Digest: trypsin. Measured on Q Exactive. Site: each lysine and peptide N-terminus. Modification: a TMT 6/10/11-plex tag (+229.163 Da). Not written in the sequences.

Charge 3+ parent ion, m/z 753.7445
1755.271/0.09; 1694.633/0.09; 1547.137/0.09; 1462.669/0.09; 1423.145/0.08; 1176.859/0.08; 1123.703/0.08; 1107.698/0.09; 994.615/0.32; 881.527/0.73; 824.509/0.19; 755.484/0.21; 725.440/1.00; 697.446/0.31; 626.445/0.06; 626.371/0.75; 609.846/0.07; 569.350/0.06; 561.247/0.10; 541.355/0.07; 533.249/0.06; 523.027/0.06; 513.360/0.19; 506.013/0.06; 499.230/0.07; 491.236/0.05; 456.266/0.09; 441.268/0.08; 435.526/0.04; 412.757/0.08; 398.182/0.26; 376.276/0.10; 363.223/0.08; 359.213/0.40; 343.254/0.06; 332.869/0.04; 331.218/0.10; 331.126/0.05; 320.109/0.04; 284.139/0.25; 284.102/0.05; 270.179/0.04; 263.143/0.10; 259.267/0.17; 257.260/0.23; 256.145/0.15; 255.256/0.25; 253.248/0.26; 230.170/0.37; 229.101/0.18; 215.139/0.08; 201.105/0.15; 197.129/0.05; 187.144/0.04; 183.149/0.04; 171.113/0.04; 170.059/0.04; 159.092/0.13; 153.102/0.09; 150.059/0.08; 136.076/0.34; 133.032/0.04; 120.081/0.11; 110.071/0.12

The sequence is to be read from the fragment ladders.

Precursor: m/z 753.7445; charge: 3+; neutral mass: 2258.212 Da.

For the y series, read from the C-terminus and start from water plus a proton (19.018):
y1 150.059: +131.041 = M
y2 263.143: +113.084 = L/I
y4 491.236: +228.093 = possibly D + L/I, or E + V, or M + P, or N + N (order not shown)
Between the last y ion and the whole peptide (MH+): 1767.98 = a gap, left open

From a start of one proton (1.007), the b ions read from the N-terminal end:
b1 359.213: +358.206 = E with the terminal +229.16
b2 456.266: +97.053 = P
b3 569.350: +113.084 = L/I
b4 626.371: +57.021 = G
b5 725.440: +99.069 = V
b6 824.509: +99.069 = V
b7 881.527: +57.018 = G
b8 994.615: +113.088 = L/I
b9 1107.698: +113.083 = L/I

Between the cleavages of b 1107.698 and y 491.236, by the precursor mass: 661.29 = a gap, left open

These singly charged ions give only part of the sequence: EPLGVVGLL[661.29][228.093]LM. Each L may be isoleucine.

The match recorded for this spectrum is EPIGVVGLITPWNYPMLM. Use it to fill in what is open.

The gap of 661.29 is TPWNY, calculated 661.286.
The gap of 228.093 is PM, calculated 228.093.
Calculated mass 2258.205 Da; observed 2258.212 Da.

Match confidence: confident, 99%
Peak labels:
150.06,y1
263.14,y2
491.24,y4
359.21,b1
456.27,b2
569.35,b3
626.37,b4
725.44,b5
824.51,b6
881.53,b7
994.62,b8
1107.70,b9
331.22,a1
541.36,a3
697.45,a5
171.11,internal-IG
187.14,internal-IT-CO
197.13,internal-IT-H2O
201.11,internal-PM-CO
215.14,internal-IT
229.10,internal-PM
256.15,internal-PW-CO
270.18,internal-IGV
284.14,internal-PW
398.18,internal-PWN
499.23,internal-TPWN
561.25,internal-PWNY
136.08,immonium Y
159.09,immonium W
230.17,whole tag